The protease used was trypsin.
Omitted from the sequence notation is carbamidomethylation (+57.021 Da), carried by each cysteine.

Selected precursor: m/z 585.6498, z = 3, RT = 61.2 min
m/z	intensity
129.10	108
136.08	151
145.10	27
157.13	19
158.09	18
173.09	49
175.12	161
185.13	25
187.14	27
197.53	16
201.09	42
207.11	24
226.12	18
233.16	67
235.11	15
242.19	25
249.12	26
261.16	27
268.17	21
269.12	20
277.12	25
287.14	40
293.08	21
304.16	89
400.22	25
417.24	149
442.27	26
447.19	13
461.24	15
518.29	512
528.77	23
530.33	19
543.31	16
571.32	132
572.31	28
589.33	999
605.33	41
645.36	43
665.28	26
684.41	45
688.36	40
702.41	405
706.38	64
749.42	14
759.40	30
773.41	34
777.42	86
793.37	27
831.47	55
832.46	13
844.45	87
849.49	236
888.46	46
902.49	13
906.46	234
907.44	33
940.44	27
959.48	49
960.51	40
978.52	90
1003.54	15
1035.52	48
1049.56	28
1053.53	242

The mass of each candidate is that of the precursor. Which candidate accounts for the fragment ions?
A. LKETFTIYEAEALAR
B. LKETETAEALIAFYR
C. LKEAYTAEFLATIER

C
Ion matches (b and y): 4 for A, 3 for B and 16 for C.

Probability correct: 0.95
Also possible: KLEAYTAEFLATIER (prob. 0.05)
Fragment assignments (top candidate):
  136.08 imm. Y
  145.10 TA-CO internal
  157.13 LA-CO internal
  158.09 y1-NH3
  173.09 TA internal
  175.12 y1
  185.13 LA internal
  201.09 EA internal
  207.11 AY-CO internal
  233.16 FL-CO internal
  235.11 AY internal
  242.19 b2
  249.12 EF-CO internal
  261.16 FL internal
  277.12 EF internal
  287.14 y2-NH3
  304.16 y2
  400.22 y3-NH3
  417.24 y3
  442.27 b4
  461.24 AEFL internal
  518.29 y4
  571.32 y5-H2O
  572.31 y5-NH3
  589.33 y5
  605.33 b5
  684.41 y6-H2O
  688.36 b6-H2O
  702.41 y6
  706.38 b6
  749.42 a7
  759.40 b7-H2O
  777.42 b7
  831.47 y7-H2O
  832.46 y7-NH3
  849.49 y7
  888.46 b8-H2O
  906.46 b8
  960.51 y8-H2O
  978.52 y8
  1035.52 b9-H2O
  1049.56 y9
  1053.53 b9